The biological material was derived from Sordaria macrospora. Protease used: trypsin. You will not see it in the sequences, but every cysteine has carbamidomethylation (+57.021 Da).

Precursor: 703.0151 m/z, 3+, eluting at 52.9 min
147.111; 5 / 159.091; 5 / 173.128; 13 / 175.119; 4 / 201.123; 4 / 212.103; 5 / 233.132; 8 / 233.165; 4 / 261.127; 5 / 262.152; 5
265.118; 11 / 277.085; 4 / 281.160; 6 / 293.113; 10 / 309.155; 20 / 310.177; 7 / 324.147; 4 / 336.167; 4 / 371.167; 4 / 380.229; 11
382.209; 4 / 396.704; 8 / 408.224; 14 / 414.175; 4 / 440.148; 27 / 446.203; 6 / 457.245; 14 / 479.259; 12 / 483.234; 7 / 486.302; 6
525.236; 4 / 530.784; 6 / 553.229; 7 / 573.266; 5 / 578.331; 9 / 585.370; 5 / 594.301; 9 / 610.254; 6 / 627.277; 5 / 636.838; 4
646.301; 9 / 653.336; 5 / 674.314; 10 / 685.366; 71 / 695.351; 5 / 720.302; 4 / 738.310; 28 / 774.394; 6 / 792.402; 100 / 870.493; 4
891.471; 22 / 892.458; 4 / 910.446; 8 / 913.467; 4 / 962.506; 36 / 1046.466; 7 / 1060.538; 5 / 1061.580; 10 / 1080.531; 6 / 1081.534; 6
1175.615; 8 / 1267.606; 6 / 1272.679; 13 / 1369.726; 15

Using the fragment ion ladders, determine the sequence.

The precursor appears at m/z 703.0151 with charge 3+; its neutral mass is 2106.023 Da.

y series, read from the C-terminus, starting from water plus a proton (19.018):
y1 147.111: +128.093 = K
y2 310.177: +163.066 = Y
y3 457.245: +147.068 = F
y4 594.301: +137.056 = H
y5 695.351: +101.050 = T
y6 792.402: +97.051 = P
y7 891.471: +99.069 = V
y8 962.506: +71.035 = A
y9 1061.580: +99.074 = V
y10 1175.615: +114.035 = N
y11 1272.679: +97.064 = P
y12 1369.726: +97.047 = P
What remains between the final y ion and the whole peptide (MH+)? 737.30 = a gap, left open

b series, N-terminal residue first, counted from a proton (1.007):
b2 293.113: +292.106 = tentatively E + Y, order unknown
b3 440.148: +147.035 = M(+15.99)
b4 553.229: +113.081 = L/I
b5 610.254: +57.025 = G
b6 738.310: +128.056 = Q
b? 1046.466: +308.156 = a gap, left open

That gives [gap 292.106]M[Oxidation]LGQPPNVAVPTHFYK; these steps do not settle the rest. L = Leu or Ile.

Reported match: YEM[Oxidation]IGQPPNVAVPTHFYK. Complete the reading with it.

- YE: calculated 292.106, observed 292.106
Calculated mass 2106.024 Da; observed 2106.023 Da.

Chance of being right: 0.99
Fragment annotation: 147.111 y1+, 212.103 internal PN, 233.132 internal M[Oxidation]I-CO, 261.127 internal M[Oxidation]I, 265.118 a2+, 277.085 internal EM[Oxidation], 293.113 b2+, 309.155 internal PPN, 310.177 y2+, 336.167 internal PTH, 382.209 internal PNVA, 396.704 y6++, 408.224 internal PPNV, 440.148 b3+, 446.203 internal M[Oxidation]IGQ, 457.245 y3+, 479.259 internal PPNVA, 483.234 internal PTHF, 525.236 a4+, 553.229 b4+, 578.331 internal PPNVAV, 594.301 y4+, 610.254 b5+, 636.838 y11++, 646.301 internal PTHFY, 674.314 b6-CH4SO+, 685.366 y12++, 695.351 y5+, 720.302 b6-H2O+, 738.310 b6+, 774.394 y6-H2O+, 792.402 y6+, 891.471 y7+, 962.506 y8+, 1046.466 b9+, 1061.580 y9+, 1081.534 b10-CH4SO+, 1175.615 y10+, 1272.679 y11+, 1369.726 y12+